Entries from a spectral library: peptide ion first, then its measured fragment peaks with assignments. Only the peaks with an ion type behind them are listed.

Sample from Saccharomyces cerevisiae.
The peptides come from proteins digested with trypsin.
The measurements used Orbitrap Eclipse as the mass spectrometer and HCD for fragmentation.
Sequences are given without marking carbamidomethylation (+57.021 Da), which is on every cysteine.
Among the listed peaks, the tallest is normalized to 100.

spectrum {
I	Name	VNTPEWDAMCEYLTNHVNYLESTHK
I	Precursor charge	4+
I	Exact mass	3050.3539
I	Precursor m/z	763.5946
159.091,21.3 "imm W"
197.091,14.5 "b2-NH3"
199.107,19.2 "int TP"
214.118,65.6 "b2"
216.097,17.6 "int NT"
227.102,28.9 "int PE"
284.171,15.2 "y2"
290.079,24.2 "int CE"
315.165,42.7 "b3"
413.180,15.3 "int PEW"
453.145,10.8 "int CEY"
472.252,18.0 "y4"
528.208,33.3 "int PEWD"
541.260,11.5 "b5"
599.245,12.4 "int PEWDA"
601.292,33.2 "y5"
614.310,14.5 "y10 2+"
671.326,16.9 "y11 2+"
709.324,12.8 "b6-H2O"
713.340,13.5 "y12-NH3 2+"
721.854,63.6 "y12 2+"
769.889,12.4 "y13-NH3 2+"
778.395,66.2 "y13 2+"
824.358,13.0 "b7-H2O"
850.925,11.0 "y14-H2O 2+"
851.414,18.6 "y14-NH3 2+"
859.927,89.9 "y14 2+"
895.394,42.8 "b8-H2O"
913.072,33.5 "y22 3+"
913.406,95.1 "b8"
915.431,20.3 "y15-H2O 2+"
924.447,67.0 "y15 2+"
946.749,11.1 "y23 3+"
991.482,45.3 "y8"
995.456,12.5 "y16-H2O 2+"
995.956,22.8 "y16-NH3 2+"
1004.463,100.0 "y16 2+"
1026.436,14.5 "b9-H2O"
1027.427,15.0 "b9-NH3"
1069.981,29.4 "y17 2+"
1090.547,30.7 "y9"
1105.506,17.5 "y18 2+"
1154.516,10.2 "y19-NH3 2+"
1163.018,20.5 "y19 2+"
1227.618,16.6 "y10"
1256.061,26.6 "y20 2+"
1442.698,15.5 "y12"
}
Reliability: confident

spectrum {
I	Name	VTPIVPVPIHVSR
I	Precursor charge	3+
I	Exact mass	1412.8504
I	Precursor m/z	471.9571
169.133,35.4 "int VP-CO"
173.128,41.9 "a2"
183.148,76.6 "int PI-CO"
197.128,23.7 "int VP"
201.123,16.5 "b2"
211.143,85.0 "int PI"
249.642,22.0 "y4 2+"
262.149,6.7 "y2"
310.212,39.0 "int PIV"
354.710,77.1 "y6 2+"
361.216,11.5 "y3"
404.242,15.7 "y7 2+"
452.770,27.9 "y8 2+"
498.278,32.7 "y4"
502.303,23.4 "y9 2+"
506.331,9.9 "int PIVPV"
708.413,100.0 "y6"
807.471,13.1 "y7"
904.535,70.0 "y8"
}
Reliability: confident

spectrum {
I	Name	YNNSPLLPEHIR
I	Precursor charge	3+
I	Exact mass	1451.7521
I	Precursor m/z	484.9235
175.118,8.0 "y1"
261.087,5.2 "b2-NH3"
278.114,11.1 "b2"
298.176,3.4 "int SPL"
324.228,5.3 "int PLL"
326.182,23.5 "y5 2+"
382.723,4.2 "y6 2+"
425.260,13.5 "y3"
479.187,4.7 "b4"
487.792,9.0 "y8 2+"
554.302,6.9 "y4"
576.243,3.3 "b5"
651.356,100.0 "y5"
689.321,5.6 "b6"
764.438,19.1 "y6"
877.520,4.6 "y7"
974.573,15.6 "y8"
}
Reliability: confident